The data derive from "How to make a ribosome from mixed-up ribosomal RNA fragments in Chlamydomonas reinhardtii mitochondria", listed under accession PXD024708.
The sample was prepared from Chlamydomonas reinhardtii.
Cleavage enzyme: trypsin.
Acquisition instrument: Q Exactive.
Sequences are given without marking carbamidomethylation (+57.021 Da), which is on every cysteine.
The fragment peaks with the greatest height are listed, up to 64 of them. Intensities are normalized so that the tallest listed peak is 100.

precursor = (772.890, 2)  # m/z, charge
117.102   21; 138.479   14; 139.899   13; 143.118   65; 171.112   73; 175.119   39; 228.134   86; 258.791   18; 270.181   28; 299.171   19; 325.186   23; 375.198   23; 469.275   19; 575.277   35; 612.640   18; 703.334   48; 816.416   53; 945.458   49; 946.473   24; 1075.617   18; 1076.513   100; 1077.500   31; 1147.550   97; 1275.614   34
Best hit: GIVQAMELQAEAER
Match probability: 99%
Modified residues: none
Formula: C64H109N19O23S
Calculated monoisotopic mass: 1543.7664 Da
Cleavages seen: 10 of 13
Measured neutral mass: 1543.765 Da
Residues the ladder does not order: G1-I2, A10-E11, A12-E13
Ion assignments:
- 175.119: y1
- 375.198: y3
- 575.277: y5
- 703.334: y6
- 816.416: y7
- 945.458: y8
- 1076.513: y9
- 1147.550: y10
- 1275.614: y11
- 171.112: b2
- 270.181: b3
- 469.275: b5
- 143.118: a2
- 228.134: internal VQ
- 299.171: internal VQA